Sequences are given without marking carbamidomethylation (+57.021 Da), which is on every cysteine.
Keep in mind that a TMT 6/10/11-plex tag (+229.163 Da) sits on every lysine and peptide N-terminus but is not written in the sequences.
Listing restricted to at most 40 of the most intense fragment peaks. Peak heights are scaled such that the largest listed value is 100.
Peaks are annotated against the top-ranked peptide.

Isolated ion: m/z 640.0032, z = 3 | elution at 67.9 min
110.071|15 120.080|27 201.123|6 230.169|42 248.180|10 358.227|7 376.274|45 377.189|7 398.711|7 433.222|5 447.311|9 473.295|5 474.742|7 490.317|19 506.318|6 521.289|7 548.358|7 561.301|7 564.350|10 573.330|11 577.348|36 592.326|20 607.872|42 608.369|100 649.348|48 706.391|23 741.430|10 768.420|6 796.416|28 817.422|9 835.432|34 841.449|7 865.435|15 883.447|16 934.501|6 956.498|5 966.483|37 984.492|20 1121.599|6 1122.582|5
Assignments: 376.27 -> y1; 490.32 -> y2; 577.35 -> y3; 706.39 -> y4; 835.43 -> y5; 934.50 -> y6; 1122.58 -> y8; 358.23 -> b1; 521.29 -> b2; 592.33 -> b3; 649.35 -> b4; 796.42 -> b5; 883.45 -> b6; 984.49 -> b7; 473.30 -> y2-NH3; 817.42 -> y5-H2O; 865.44 -> b6-H2O; 966.48 -> b7-H2O; 768.42 -> a5; 956.50 -> a7; 201.12 -> internal TV; 120.08 -> imm(F); 230.17 -> whole tag
Interpretation: QYAGFSTVEESNK
How sure: near certain, 99%
Also possible: none in contention
PTMs: only the fixed ones; Formula: C79[13C]8H134N18[15N]2O28; Calculated mass: 1916.9886 Da; Error: -0.4 ppm; Bond coverage: 12 of 12; Observed mass: 1916.988 Da; Order taken from the database: none

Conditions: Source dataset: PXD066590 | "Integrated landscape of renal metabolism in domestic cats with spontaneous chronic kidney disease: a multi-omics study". Material from Felis catus was analysed. Conditions of this sample: material: kidney cortex. The digest was prepared with trypsin. Acquisition instrument: Orbitrap Fusion Lumos.